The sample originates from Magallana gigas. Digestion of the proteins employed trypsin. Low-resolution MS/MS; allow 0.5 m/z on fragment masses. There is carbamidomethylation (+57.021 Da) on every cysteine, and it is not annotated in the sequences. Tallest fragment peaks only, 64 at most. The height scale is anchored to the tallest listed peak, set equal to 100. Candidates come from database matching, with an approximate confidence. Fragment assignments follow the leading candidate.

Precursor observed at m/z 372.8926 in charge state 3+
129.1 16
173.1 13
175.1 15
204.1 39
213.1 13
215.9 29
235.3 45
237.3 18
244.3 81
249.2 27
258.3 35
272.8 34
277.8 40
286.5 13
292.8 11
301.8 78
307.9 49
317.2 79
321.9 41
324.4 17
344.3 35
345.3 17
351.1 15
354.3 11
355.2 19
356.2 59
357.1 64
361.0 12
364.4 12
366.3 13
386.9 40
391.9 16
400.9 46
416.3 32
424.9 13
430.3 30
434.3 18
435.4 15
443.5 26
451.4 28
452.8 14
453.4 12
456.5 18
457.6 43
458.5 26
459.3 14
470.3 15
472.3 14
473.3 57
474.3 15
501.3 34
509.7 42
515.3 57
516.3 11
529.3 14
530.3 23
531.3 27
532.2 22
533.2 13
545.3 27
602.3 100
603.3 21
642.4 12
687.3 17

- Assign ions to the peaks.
  129.1 y1-H2O+; 204.1 y2+; 258.3 b5++; 301.8 y6++; 317.2 y3+; 344.3 b7++; 351.1 y7++; 391.9 b8-H2O++; 400.9 b8++; 416.3 b4+; 430.3 y4+; 451.4 y9++; 457.6 b9++; 515.3 b5+ or y10++; 545.3 y5+; 602.3 y6+; 603.3 y6+ isotope; 687.3 b7+

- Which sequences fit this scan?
  - SKLSVGDLIGK, secure, 99%